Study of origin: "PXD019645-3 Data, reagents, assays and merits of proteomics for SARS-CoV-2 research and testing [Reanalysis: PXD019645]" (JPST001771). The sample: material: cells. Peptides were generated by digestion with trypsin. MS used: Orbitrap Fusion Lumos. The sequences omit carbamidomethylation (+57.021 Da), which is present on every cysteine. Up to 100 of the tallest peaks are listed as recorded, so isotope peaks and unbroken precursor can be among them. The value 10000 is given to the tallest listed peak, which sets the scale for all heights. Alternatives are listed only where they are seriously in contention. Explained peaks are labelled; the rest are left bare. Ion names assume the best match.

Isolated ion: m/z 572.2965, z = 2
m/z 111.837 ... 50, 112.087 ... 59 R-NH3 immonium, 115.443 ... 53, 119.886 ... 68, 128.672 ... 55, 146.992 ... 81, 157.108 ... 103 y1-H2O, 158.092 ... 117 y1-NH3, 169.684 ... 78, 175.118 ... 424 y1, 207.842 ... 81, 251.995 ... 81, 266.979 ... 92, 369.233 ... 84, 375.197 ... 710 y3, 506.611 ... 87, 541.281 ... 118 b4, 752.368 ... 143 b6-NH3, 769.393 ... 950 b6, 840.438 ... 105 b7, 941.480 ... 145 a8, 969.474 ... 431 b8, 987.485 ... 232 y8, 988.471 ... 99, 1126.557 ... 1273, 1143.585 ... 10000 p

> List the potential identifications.
RQQQLDAER
Est. probability: 0.95

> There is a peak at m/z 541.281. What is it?
You are looking at b4 at m/z 541.281, which corresponds to the first 4 residues (RQQQ), charge 1+.

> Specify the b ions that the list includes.
b4, b6, b7 and b8.